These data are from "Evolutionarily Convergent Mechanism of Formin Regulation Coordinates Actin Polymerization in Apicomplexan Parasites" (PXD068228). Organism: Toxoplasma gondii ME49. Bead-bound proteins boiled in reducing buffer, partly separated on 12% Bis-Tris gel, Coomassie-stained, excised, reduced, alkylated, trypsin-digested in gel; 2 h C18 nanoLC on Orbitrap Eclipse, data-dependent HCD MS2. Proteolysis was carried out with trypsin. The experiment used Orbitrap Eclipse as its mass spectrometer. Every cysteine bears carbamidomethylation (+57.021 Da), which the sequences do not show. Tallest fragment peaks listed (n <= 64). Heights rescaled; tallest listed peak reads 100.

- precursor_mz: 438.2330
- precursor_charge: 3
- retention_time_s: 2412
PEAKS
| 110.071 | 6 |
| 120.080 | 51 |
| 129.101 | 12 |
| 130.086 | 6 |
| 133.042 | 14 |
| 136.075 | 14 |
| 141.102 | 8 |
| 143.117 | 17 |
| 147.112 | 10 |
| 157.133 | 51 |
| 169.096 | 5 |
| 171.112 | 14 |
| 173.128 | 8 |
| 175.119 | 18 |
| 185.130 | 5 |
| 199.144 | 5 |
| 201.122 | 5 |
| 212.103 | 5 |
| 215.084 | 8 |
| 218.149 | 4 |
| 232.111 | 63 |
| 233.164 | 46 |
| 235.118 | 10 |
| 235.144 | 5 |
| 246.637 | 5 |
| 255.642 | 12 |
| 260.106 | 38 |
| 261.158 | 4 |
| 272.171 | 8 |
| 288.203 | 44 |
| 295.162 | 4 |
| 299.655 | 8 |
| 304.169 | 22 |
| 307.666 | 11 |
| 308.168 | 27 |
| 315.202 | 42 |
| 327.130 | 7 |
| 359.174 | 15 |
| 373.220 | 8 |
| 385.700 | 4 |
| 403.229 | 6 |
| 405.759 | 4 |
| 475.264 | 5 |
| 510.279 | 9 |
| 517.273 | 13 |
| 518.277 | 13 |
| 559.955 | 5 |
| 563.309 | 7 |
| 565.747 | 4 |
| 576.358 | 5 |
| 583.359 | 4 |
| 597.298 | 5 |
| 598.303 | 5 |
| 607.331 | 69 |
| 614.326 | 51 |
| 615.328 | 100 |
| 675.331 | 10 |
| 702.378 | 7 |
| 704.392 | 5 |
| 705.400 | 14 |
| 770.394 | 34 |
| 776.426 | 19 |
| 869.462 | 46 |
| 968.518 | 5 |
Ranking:
1. AICVVYPHTPR	firm
Elemental formula: C59H93N17O15S | Calculated mass: 1311.6758 Da | Precursor error: +1.1 ppm | Share of listed intensity explained: 31% | Backbone bonds with an ion: 8 of 10 | Neutral mass: 1311.677 Da | Order not fixed by the main ion series: A1-I2, C3-V4
Peak identities: 110.071 [immonium H], 133.042 [immonium C(cam)], 136.075 [immonium Y], 157.133 [a2], 175.119 [y1], 185.130 [b2], 246.637 [y4-H2O++], 255.642 [y4++], 272.171 [y2], 295.162 [y5-H2O++], 304.169 [y5++], 359.174 [internal-CVV], 373.220 [y3], 385.700 [y6++], 510.279 [y4], 607.331 [y5], 770.394 [y6], 869.462 [y7]